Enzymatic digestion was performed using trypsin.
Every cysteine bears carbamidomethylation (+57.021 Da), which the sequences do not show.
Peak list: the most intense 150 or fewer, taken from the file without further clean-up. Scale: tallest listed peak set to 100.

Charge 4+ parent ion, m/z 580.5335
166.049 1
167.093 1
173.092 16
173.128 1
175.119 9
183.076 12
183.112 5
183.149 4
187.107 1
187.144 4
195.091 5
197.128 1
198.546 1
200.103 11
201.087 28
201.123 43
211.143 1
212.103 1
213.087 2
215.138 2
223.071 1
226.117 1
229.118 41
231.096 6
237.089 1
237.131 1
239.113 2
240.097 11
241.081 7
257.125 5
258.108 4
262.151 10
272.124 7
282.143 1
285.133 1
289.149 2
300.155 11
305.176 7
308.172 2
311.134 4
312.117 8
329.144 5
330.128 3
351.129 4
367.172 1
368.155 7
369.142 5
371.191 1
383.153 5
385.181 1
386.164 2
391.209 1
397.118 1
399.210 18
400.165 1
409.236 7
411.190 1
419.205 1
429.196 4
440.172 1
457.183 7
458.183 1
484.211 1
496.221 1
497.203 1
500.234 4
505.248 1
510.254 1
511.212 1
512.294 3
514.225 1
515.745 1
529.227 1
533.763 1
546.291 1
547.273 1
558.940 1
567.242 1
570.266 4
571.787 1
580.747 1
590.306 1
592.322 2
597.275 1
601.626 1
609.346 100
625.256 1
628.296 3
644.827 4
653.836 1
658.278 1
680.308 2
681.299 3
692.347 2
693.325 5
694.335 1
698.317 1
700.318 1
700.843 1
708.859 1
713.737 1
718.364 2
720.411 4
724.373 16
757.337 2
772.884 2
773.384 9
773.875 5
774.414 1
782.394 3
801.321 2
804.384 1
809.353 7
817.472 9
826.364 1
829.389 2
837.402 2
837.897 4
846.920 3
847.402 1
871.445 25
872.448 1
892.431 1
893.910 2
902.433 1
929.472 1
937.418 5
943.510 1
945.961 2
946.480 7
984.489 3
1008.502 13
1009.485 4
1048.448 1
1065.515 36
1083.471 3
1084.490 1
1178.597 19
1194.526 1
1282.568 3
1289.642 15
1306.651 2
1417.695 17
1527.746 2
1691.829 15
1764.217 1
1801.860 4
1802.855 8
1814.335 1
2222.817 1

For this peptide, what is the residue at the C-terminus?
That is arginine (R).

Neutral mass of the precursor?
2318.105 Da, from (m/z − 1.00728) × 4.

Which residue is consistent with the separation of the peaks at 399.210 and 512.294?
The gap is 113.084, which matches leucine or isoleucine (L/I), residue mass 113.084.

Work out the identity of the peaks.
y1 +R at 175.119; y2 +S at 262.151; y3 +H at 399.210; y4 +I at 512.294; y5 +P at 609.346; y5^2+ at 305.176; y6 +D at 724.373; y7 +F at 871.445; y8 +H at 1008.502; y9 +G at 1065.515; y10 +L at 1178.597; y11^2+ +Q at 653.836; y14 +EQQ at 1691.829; y16^2+ +AQ at 945.961; b2 +VE at 229.118; b3 +A at 300.155; b4 +E at 429.196; b5 +A at 500.234; b6 +Q at 628.296; b7 +E at 757.337; y5-NH3 at 592.322; y11-NH3 at 1289.642; y11-H2O^2+ at 644.827; y12-NH3 at 1417.695; y12-H2O^2+ at 708.859; y13-H2O^2+ at 772.884; y13-NH3^2+ at 773.384; y14-H2O^2+ at 837.402; y14-NH3^2+ at 837.897; y15-H2O at 1801.860; y15-NH3 at 1802.855; b3-H2O at 282.143; b4-H2O at 411.190; a2 at 201.123; int(EA-CO) at 173.092; int(EA-H2O) at 183.076; int(PI-CO) at 183.149; int(AQ) at 200.103; int(EA) at 201.087; int(PI) at 211.143; int(DP) at 213.087; int(QE-H2O) at 240.097; int(QQ) at 257.125; int(QE) at 258.108; int(AEA) at 272.124; int(HF) at 285.133; int(LGH) at 308.172; int(EAQ-H2O) at 311.134; int(EAE-H2O) at 312.117; int(EAQ) at 329.144; int(EAE) at 330.128; int(QEQ-H2O) at 368.155; int(QQQ) at 385.181; int(QEQ) at 386.164; int(HFD) at 400.165; int(GHFD) at 457.183; int(QEQQ) at 514.225; int(GHFD) M+1 at 458.183; y7 M+1 at 872.448

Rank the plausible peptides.
VEAEAQEQQQLGHFDPIHSR
Estimated probability: 0.99
Other contenders: none in contention

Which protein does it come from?
DUF155 domain-containing protein (SMACR_01996, A0A8S8ZNJ1), residues 238 to 257.

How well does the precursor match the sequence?
With a calculated m/z of 580.5333, the error comes to +0.4 ppm.